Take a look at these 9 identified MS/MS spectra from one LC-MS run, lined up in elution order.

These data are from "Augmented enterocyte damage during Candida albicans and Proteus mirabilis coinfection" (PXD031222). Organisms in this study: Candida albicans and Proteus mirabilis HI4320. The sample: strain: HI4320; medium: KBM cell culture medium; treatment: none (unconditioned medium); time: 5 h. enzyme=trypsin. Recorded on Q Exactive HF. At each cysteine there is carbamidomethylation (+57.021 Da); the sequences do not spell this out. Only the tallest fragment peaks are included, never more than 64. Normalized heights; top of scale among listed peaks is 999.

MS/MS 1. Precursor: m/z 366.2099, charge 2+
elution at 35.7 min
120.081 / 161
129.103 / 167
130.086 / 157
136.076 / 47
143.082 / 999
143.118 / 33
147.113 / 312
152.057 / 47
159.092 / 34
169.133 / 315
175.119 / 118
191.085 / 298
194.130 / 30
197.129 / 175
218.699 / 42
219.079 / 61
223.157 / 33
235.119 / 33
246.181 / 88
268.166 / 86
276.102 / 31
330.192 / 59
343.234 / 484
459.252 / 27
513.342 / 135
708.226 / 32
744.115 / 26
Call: SMGLPVK (0.99)
Peak annotations: y3 343.234, y1 147.113, a2 191.085, y1-H2O 129.103, y1-NH3 130.086, y5 513.342, y2 246.181, internal GLP 268.166, b2 219.079, b3 276.102

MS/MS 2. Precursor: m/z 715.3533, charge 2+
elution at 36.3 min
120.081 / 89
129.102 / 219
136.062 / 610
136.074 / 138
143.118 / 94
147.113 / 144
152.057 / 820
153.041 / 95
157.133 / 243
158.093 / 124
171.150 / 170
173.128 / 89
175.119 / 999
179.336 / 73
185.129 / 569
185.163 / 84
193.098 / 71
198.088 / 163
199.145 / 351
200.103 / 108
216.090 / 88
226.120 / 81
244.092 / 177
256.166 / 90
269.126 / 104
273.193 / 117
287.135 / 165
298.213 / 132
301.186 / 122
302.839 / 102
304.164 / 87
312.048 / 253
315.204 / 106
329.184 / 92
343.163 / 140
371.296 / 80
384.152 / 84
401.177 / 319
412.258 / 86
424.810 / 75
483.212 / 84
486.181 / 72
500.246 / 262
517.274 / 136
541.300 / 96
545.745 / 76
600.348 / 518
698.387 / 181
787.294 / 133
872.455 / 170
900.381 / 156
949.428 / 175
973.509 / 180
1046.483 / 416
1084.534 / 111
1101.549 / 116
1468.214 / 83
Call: IAAQPPCSSEELK (0.90)
Peak annotations: b2 185.129, y9 1046.483, a2 157.133, y1-H2O 129.102, y8 949.428, y1 147.113, b3 256.166

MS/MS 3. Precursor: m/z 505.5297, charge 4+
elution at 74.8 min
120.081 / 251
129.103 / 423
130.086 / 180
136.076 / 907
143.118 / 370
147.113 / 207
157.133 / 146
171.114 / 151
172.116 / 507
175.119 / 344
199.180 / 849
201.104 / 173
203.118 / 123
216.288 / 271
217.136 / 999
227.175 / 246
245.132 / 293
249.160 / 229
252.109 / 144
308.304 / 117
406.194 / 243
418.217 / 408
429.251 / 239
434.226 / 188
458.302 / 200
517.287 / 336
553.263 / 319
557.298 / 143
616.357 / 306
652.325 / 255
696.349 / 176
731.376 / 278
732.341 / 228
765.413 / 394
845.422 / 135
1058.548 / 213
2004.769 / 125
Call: IIAVGQHNKPMVDVVGWR (0.90)
Peak annotations: a2 199.180, y3 418.217, y1 175.119, y4 517.287, y5 616.357, y6 731.376, b2 227.175, y9 1058.548, y11 3+ 434.226, y3-NH3 2+ 201.104

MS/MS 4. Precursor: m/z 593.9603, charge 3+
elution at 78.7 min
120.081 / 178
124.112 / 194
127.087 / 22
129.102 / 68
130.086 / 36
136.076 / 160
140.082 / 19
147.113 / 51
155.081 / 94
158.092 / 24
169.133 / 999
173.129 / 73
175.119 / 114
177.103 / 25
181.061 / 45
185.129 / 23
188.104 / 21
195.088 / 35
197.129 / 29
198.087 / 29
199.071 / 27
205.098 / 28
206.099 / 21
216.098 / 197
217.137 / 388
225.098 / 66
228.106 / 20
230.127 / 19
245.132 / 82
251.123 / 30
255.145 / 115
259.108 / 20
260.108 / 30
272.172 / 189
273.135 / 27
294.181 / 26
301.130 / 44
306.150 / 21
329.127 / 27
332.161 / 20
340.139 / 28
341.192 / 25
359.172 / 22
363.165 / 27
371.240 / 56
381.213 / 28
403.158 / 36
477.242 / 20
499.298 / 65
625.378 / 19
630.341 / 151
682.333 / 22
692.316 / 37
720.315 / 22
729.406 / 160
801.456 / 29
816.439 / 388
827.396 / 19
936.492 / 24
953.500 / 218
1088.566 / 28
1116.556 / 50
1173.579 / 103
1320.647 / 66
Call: LMSQFGYHSVMQVPR (0.99)
Peak annotations: internal VP-CO 169.133, a2 217.137, y7 816.439, y8 953.500, internal SQ 216.098, y2 272.172, immonium F 120.081, immonium Y 136.076, y6 729.406, y5 630.341, y2-NH3 255.145, y1 175.119, y10 1173.579, b2 245.132, y11 1320.647, internal HS 225.098, y4 499.298, y3 371.240, y9 1116.556, internal YH 301.130, internal MQ 260.108, internal VP 197.129, internal SQ-H2O 198.087, internal FG 205.098, internal SQF 363.165, internal YH-CO 273.135, internal FG-CO 177.103, y1-NH3 158.092, internal VMQ 359.172, internal SQ-CO 188.104, b3 332.161

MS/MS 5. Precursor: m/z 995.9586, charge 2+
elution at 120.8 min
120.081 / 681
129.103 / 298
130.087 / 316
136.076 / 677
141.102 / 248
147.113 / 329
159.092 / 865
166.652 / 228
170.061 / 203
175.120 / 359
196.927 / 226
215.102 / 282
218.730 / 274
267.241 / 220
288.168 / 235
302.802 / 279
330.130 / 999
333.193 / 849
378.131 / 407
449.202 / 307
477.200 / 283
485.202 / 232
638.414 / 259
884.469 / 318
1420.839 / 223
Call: VDDFYQAMHHVDSIWK (0.90)
Peak annotations: b3 330.130, immonium W 159.092, y2 333.193, immonium F 120.081, immonium Y 136.076, internal DDF 378.131, y1 147.113, y7 884.469, y1-NH3 130.087, a4 449.202, y1-H2O 129.103, b4 477.200, b2 215.102

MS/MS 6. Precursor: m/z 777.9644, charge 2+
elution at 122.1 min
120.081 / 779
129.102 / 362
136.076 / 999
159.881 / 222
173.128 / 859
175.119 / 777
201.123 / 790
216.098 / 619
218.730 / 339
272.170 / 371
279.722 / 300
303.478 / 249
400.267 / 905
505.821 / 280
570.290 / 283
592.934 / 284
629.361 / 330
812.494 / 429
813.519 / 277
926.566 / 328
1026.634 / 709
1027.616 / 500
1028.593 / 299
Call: SLSQLTLAILDKPR (0.90)
Peak annotations: y3 400.267, a2 173.128, b2 201.123, y1 175.119, y9 1026.634, internal SQ 216.098, y7 812.494, y2 272.170

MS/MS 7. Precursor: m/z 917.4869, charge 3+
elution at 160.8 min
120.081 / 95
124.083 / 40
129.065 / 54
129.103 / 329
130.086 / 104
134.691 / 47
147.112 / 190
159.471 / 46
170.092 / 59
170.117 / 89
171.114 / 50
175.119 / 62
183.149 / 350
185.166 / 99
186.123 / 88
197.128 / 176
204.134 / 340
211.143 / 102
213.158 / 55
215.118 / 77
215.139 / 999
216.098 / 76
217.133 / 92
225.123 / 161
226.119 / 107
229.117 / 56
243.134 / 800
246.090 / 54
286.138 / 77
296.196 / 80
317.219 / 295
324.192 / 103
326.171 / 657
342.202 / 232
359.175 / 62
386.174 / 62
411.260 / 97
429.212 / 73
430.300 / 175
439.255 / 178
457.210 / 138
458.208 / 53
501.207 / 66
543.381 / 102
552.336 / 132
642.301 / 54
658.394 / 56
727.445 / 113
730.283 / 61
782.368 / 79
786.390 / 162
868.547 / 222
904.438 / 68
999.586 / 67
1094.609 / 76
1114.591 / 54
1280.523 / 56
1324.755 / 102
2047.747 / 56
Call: ELVLNDTHFDNKPIDMPLDILLGK (0.90)
Peak annotations: a2 215.139, b2 243.134, internal PID 326.171, internal PI-CO 183.149, y2 204.134, y1-H2O 129.103, y3 317.219, b3 342.202, y8 868.547, y1 147.112, internal PLDI 439.255, y4 430.300, b2-H2O 225.123, internal PIDM 457.210, internal PLDIL 552.336, y1-NH3 130.086, b3-H2O 324.192, internal PI 211.143, y12 1324.755, y5 543.381, internal LV-CO 185.166, immonium F 120.081, y2-H2O 186.123, b8-H2O 904.438, y9 999.586, internal DTHF 501.207, internal ID 229.117, internal LV 213.158, internal LG 171.114

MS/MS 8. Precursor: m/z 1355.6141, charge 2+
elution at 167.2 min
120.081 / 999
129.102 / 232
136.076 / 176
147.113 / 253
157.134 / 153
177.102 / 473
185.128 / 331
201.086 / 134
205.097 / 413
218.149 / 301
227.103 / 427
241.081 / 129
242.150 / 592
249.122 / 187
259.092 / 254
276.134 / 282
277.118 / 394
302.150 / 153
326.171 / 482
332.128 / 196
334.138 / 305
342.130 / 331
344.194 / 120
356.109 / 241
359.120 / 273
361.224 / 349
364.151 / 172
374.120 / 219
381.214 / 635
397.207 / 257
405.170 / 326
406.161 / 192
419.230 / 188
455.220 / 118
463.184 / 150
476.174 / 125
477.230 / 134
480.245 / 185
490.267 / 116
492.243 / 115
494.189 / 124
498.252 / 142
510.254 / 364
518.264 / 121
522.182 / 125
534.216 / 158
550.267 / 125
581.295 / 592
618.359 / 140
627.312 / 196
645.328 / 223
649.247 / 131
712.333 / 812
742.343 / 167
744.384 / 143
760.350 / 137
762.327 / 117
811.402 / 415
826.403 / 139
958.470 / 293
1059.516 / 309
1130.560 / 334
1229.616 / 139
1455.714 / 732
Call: IAGFEEDSGSFDPEVATFVMAEYAK (0.99)
Peak annotations: immonium F 120.081, y6 712.333, y13 1455.714, y3 381.214, b3 242.150, y5 581.295, internal PEV 326.171, internal GF-CO 177.102, internal PE 227.103, y7 811.402, internal GF 205.097, internal FE 277.118, y4 510.254, y10 1130.560, internal DPE 342.130, b2 185.128, y9 1059.516, internal GFE 334.138, y2 218.149, y8 958.470, internal AGF 276.134, internal PEVA 397.207, internal EE 259.092, y1 147.113, internal EED-H2O 356.109, y1-H2O 129.102, internal PEVATF 645.328, internal EED 374.120, internal MAE 332.128, internal FEE 406.161, internal VATF 419.230, internal TF 249.122, immonium Y 136.076, internal AEY 364.151, a2 157.134, internal GFEE 463.184, internal PEVAT 498.252, y11 1229.616, internal AE 201.086, internal EE-H2O 241.081, b5 518.264, b7 762.327, a5 490.267, y4-H2O 492.243

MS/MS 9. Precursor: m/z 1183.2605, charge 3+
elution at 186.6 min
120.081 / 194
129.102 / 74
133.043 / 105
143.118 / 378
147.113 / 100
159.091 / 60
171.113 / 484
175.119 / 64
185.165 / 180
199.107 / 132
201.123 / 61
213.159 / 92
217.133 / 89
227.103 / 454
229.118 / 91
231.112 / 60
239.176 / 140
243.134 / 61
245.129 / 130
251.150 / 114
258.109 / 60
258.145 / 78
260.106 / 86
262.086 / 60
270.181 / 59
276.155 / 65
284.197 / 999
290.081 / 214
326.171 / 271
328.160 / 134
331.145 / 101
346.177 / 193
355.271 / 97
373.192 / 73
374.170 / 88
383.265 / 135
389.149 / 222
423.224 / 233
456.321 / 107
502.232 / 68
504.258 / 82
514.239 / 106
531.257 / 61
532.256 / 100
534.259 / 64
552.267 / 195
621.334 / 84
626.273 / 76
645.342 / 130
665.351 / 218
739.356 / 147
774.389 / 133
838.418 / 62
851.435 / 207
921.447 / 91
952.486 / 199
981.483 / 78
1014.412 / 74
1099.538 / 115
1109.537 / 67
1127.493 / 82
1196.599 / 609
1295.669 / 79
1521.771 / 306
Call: GILVCEVGNSMVHLIEQFPEVPFTWLEFEK (0.90)
Peak annotations: b3 284.197, y9 1196.599, b2 171.113, internal PE 227.103, a2 143.118, y12 1521.771, internal PEV 326.171, y3 423.224, internal VCE 389.149, y5 665.351, internal CE 290.081, y6 851.435, y7 952.486, y4 552.267, immonium F 120.081, internal PFT 346.177, internal LV-CO 185.165, b4 383.265, internal PE-CO 199.107, internal FP 245.129, internal PFTWL 645.342, y8 1099.538, internal HL 251.150, immonium C(cam) 133.043, internal PFTW 532.256, y1 147.113, a4 355.271, internal LV 213.159, internal EV 229.118, internal FP-CO 217.133, internal FPE 374.170, internal VC 260.106, y10 1295.669, y2-H2O 258.145, y1-H2O 129.102, internal LVC 373.192, internal LVCE 502.232, y2 276.155, y4-H2O 534.259, internal IE 243.134, internal EV-CO 201.123, immonium W 159.091, internal CE-CO 262.086, internal EQ 258.109